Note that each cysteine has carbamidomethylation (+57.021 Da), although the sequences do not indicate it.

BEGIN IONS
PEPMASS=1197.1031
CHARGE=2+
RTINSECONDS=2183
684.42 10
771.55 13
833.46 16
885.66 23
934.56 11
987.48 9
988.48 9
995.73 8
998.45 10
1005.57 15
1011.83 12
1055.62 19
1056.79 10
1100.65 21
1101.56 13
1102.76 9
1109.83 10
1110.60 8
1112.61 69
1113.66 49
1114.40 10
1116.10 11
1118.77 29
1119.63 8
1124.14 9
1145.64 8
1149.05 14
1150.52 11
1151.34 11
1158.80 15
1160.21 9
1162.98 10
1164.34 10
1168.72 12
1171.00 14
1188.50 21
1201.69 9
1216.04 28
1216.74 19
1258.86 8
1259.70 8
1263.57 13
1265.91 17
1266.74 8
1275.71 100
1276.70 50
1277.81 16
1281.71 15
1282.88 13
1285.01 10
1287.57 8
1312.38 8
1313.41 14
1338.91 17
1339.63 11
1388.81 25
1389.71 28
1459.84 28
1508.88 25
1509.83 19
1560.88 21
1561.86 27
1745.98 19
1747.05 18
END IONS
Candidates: {"IEEYLGQTAIYGGINSFYNLK": "99%"}
Elemental formula: C111H165N25O34; Calculated monoisotopic mass: 2392.1951 Da; Intensity explained: 61%; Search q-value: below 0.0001; From protein: Enolase (eno, A0ABT5UN85); Protein positions: 409-429; Species: Eubacterium limosum; Residues the ladder does not order: I1-E3, Y4-L5, G6-Q7, G13-I14, F17-K21
Fragment matches: 684.42 y5, 771.55 y6, 833.46 b7, 885.66 y7, 934.56 b8, 987.48 b9-H2O, 988.48 b9-NH3, 1005.57 b9, 1011.83 y18 2+, 1055.62 y9, 1056.79 y9 M+1, 1100.65 b10-H2O, 1101.56 b10-H2O M+1, 1112.61 y10, 1113.66 y10 M+1, 1118.77 b10, 1119.63 b10 M+1, 1258.86 y11-NH3, 1259.70 y11-NH3 M+1, 1275.71 y11, 1276.70 y11 M+1, 1281.71 b11, 1282.88 b11 M+1, 1388.81 y12, 1459.84 y13, 1508.88 b14, 1509.83 b14 M+1, 1560.88 y14, 1745.98 y16, 1747.05 y16 M+1

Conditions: Derived from Eubacterium limosum. The sample: strain: ATCC 8486; material: cells; medium: defined medium with 50 mM proline betaine; treatment: growth substrate proline betaine. Enzymatic digestion was performed using trypsin. These spectra were measured on Orbitrap Fusion. MS2 resolution: low (0.5 m/z tolerance).